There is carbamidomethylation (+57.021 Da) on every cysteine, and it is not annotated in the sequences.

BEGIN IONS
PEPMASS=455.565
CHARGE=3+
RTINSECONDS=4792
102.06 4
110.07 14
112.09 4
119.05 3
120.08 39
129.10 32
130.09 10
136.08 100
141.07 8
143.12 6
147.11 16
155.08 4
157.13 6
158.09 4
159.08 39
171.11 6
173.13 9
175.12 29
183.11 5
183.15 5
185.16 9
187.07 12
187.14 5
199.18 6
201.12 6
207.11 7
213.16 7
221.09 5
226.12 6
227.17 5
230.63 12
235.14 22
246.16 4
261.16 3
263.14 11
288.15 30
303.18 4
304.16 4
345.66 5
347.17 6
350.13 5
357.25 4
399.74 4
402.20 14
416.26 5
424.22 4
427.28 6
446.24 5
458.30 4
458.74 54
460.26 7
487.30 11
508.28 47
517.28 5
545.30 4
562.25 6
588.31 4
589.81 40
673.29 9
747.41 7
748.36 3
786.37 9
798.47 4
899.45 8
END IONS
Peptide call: DAYVLLDDRER, probability 99%
Monoisotopic mass: 1363.6732 Da; Share of listed intensity explained: 64%; Measured neutral mass: 1363.673 Da
Interpreted peaks:
175.12	y1
304.16	y2
460.26	y3
230.63	y3^2+
288.15	y4^2+
345.66	y5^2+
402.20	y6^2+
458.74	y7^2+
508.28	y8^2+
589.81	y9^2+
187.07	b2
350.13	b3
158.09	y1-17
673.29	y5-17
786.37	y6-17
899.45	y7-17
159.08	a2
185.16	VL-28 internal
199.18	LL-28 internal
213.16	VL internal
227.17	LL internal
235.14	YV-28 internal
263.14	YV internal
102.06	E immonium
112.09	R-17 immonium
136.08	Y immonium

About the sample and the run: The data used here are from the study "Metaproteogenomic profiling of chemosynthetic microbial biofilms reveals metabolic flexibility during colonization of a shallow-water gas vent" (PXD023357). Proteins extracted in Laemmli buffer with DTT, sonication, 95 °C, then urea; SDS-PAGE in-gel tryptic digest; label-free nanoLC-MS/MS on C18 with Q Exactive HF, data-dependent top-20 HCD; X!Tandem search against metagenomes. Sample conditions: organism: microbial mat metagenome (Epsilon- and Gammaproteobacteria); material: filamentous microbial biofilm; setting: shallow-water marine gas vent, about 3 m depth; extract: total protein, Laemmli buffer and urea, in-gel trypsin digest; method: label-free nanoLC-MS/MS, C18, Q Exactive HF, data-dependent acquisition. The proteins had been digested by trypsin.